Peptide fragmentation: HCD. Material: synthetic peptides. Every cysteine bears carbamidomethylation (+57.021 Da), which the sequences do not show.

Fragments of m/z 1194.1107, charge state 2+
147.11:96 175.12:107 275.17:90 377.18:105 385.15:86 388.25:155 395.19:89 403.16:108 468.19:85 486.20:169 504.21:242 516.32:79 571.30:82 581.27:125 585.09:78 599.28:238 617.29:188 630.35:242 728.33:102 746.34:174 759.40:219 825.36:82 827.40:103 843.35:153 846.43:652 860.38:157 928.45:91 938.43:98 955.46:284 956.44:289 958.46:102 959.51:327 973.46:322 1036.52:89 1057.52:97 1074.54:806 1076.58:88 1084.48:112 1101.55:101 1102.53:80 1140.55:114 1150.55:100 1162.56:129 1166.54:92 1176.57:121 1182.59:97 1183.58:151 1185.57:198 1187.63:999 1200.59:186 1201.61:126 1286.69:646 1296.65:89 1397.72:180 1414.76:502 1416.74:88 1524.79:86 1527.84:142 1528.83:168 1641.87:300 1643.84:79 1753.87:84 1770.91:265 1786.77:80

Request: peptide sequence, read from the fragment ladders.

The precursor at m/z 1194.1107 with charge 2+ has a neutral mass of 2386.207 Da.

The y series is read from the C-terminus and starts from water plus a proton (19.018):
y1 147.11: +128.09 = K
y2 275.17: +128.06 = Q
y3 388.25: +113.08 = L/I
y4 516.32: +128.07 = Q
y5 630.35: +114.03 = N
y6 759.40: +129.05 = E
y7 846.43: +87.03 = S
y8 959.51: +113.08 = L/I
y9 1074.54: +115.03 = D
y10 1187.63: +113.09 = L/I
y11 1286.69: +99.06 = V
y12 1414.76: +128.07 = Q
y13 1527.84: +113.08 = L/I
y14 1641.87: +114.03 = N
y15 1770.91: +129.04 = E
From the last y ion up to MH+: 616.30 = a gap (residues unknown)

b series read N-terminus first; origin at a proton (1.007):
b? 403.16: +402.15 = a gap (residues unknown)
b? 504.21: +101.05 = T
b? 617.29: +113.08 = L/I
b? 746.34: +129.05 = E
b? 860.38: +114.04 = N
b? 973.46: +113.08 = L/I
b? 1200.59: +227.13 = a gap that could be A + R, or L/I + N, or Q + V

These singly charged ions give only part of the sequence: <gap 402.15>TLENLQVLDLSENQLQK. Any L could be I.

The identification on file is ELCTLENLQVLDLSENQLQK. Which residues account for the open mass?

402.15 = ELC[+57.0215] (calculated 402.157)
Its calculated mass is 2386.205 Da, and the precursor gives 2386.207.

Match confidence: 99%
Interpreted peaks: 147.11 = y1; 275.17 = y2; 385.15 = b3-H2O; 388.25 = y3; 403.16 = b3; 486.20 = b4-H2O; 504.21 = b4; 516.32 = y4; 599.28 = b5-H2O; 617.29 = b5; 630.35 = y5; 728.33 = b6-H2O; 746.34 = b6; 759.40 = y6; 843.35 = b7-NH3; 846.43 = y7; 860.38 = b7; 955.46 = b8-H2O; 956.44 = b8-NH3; 959.51 = y8; 973.46 = b8; 1057.52 = y9-NH3; 1074.54 = y9; 1084.48 = b9-NH3; 1182.59 = b10-H2O; 1183.58 = b10-NH3; 1187.63 = y10; 1200.59 = b10; 1286.69 = y11; 1296.65 = b11-NH3; 1397.72 = y12-NH3; 1414.76 = y12; 1527.84 = y13; 1528.83 = y13 iso1; 1641.87 = y14; 1753.87 = y15-NH3; 1770.91 = y15